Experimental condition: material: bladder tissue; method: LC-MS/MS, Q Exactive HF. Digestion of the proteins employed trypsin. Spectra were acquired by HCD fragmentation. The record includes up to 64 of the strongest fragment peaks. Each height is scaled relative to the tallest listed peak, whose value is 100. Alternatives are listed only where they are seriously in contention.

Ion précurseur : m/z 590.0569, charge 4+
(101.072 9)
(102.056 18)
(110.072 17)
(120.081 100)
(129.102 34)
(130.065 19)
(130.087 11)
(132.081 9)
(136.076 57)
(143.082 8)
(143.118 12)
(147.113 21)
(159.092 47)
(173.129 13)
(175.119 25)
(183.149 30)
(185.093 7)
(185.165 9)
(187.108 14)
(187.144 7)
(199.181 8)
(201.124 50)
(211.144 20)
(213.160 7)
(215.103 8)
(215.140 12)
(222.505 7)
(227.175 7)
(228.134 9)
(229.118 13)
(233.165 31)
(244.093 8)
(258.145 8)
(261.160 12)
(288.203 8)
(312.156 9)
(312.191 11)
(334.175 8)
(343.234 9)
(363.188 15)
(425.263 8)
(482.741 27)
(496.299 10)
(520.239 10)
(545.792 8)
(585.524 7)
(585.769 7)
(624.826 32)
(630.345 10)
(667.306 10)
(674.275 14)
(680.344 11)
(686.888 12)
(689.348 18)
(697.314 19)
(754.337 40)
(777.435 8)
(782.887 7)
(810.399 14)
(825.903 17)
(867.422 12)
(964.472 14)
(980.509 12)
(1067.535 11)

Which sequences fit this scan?
FLLGYLSWEGTAEEHKAHIR - confident, 99%

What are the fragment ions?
{"imm. F": 120.081, "imm. Y": 136.076, "imm. W": 159.092, "y11 2+": 624.826, "a2": 233.165, "y1": 175.119, "y12 2+": 689.348, "imm. E": 102.056, "y14 2+": 825.903, "imm. H": 110.072, "b2": 261.160, "y12-H2O 2+": 680.344, "y4": 496.299, "y2": 288.203, "int. LGY": 334.175, "y9 2+": 545.792, "y3": 425.263}